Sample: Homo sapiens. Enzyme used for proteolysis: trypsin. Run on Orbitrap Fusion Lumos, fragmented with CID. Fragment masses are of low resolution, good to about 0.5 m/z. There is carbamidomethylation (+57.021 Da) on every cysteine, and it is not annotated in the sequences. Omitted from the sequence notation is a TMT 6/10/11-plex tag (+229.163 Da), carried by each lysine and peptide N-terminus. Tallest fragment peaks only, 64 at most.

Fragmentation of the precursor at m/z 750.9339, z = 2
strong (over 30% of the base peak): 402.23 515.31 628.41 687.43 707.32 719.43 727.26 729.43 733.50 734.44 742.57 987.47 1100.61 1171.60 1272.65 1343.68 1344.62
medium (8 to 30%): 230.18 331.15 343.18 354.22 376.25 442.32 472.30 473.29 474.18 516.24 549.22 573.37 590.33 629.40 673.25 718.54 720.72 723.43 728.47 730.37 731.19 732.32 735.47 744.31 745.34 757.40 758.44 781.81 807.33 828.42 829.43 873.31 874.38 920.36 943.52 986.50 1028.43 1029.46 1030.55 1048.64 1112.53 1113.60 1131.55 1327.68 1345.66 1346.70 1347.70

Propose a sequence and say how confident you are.
TALLEANSTPVR
Match confidence: 0.99

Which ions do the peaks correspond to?
| m/z | ion |
|---|---|
| 729.43 | a5 |
| 515.31 | b3 |
| 402.23 | b2 |
| 628.41 | b4 |
| 986.50 | y9 |
| 744.31 | y7 |
| 873.31 | y8 |
| 1113.60 | b9-17 |
| 757.40 | b5 |
| 331.15 | b1 |
| 828.42 | b6 |
| 354.22 | y3-17 |
| 472.30 | y4 |
| 673.25 | y6 |
| 1112.53 | b9-18 |

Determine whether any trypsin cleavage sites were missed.
No.

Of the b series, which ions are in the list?
b1, b2, b3, b4, b5 and b6.

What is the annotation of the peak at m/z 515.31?
mz=515.31; ion=b3; description=the first 3 residues (TAL), charge 1+